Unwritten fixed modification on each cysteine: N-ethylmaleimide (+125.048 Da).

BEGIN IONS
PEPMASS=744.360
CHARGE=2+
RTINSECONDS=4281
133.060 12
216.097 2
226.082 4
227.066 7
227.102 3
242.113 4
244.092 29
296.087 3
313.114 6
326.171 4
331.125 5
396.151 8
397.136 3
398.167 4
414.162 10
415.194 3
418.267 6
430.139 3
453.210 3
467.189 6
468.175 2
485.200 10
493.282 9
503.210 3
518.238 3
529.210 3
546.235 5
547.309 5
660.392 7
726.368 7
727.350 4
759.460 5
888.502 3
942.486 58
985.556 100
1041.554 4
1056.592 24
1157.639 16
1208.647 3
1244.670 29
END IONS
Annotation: 942.486 is y7, 546.235 is b6, 1041.554 is y8, 430.139 is b5-17, 529.210 is b6-17, 518.238 is a6
Best candidate: MSGGNVPCPVVFR
Certainty: tentative, 60%
Neutral mass: 1486.705 Da

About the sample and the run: Organisms in this study: Yarrowia lipolytica and Rhodotorula toruloides. Recorded for this sample: strain: IFO0880; material: cells; method: label-free data-dependent acquisition, Orbitrap Fusion Lumos. enzyme=trypsin. Fragmentation was carried out by HCD.